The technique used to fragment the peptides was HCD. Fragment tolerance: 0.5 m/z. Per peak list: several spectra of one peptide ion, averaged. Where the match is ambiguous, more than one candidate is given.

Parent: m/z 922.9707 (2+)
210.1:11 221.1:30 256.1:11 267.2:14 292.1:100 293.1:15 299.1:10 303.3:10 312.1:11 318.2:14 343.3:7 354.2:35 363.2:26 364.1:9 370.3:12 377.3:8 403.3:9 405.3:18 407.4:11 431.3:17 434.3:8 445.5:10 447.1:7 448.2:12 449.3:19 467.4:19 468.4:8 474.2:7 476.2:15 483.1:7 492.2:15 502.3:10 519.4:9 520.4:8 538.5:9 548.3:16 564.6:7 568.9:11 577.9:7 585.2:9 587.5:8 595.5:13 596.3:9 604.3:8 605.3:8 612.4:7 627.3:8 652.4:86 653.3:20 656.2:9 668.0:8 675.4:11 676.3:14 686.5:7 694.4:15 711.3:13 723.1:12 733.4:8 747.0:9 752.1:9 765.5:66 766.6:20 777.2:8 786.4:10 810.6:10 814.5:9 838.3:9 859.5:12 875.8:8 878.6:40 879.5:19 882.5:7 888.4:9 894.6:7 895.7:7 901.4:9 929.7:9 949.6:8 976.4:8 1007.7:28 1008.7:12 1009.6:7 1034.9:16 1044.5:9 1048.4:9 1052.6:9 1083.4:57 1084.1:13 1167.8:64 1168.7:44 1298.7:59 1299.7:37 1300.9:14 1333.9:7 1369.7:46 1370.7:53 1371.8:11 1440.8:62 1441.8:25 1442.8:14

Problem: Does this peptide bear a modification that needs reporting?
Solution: Yes. To be listed: carbamidomethylation on C8 and a heavy SILAC label on L15.

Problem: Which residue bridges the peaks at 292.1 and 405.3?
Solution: The residue mass of leucine or isoleucine (L/I) is 113.1, which matches the gap of 113.2.

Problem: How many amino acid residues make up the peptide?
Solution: Length: 19 residues.

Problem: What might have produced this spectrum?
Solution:
#1 GYALAAMC(cam)EILGGAL(+6)SGGK (confidence 99%)

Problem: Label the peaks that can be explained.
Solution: 292.1 b3; 652.4 y8; 765.5 y9; 1167.8 y12; 1440.8 y15; 1298.7 y13; 1369.7 y14; 1168.7 y12+i; 878.6 y10; 1299.7 y13+i; 221.1 b2; 1007.7 y11; 1441.8 y15+i; 766.6 y9+i; 653.3 y8+i; 449.3 y5-H2O; 879.5 y10+i; 467.4 y5; 405.3 b4; 476.2 b5; 595.5 y7; 448.2 a5; 1008.7 y11+i; 538.5 y6; 838.3 b8; 519.4 a6; 1052.6 a10; 468.4 y5+i; 377.3 a4; 949.6 b9-H2O; 894.6 y18²⁺

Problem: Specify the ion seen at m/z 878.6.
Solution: The annotation at m/z 878.6 is y10, which stands for the last 10 residues (ILGGALSGGK), charge 1+.

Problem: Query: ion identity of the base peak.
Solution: The signal at m/z 292.1 is annotated b3: the first 3 residues (GYA), charge 1+.

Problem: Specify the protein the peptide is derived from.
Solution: Hydroxycarboxylate dehydrogenase B (hcxB, P30178), residues 236 to 254.

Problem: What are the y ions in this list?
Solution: y5, y6, y7, y8, y9, y10, y11, y12, y13, y14, y15 and y18.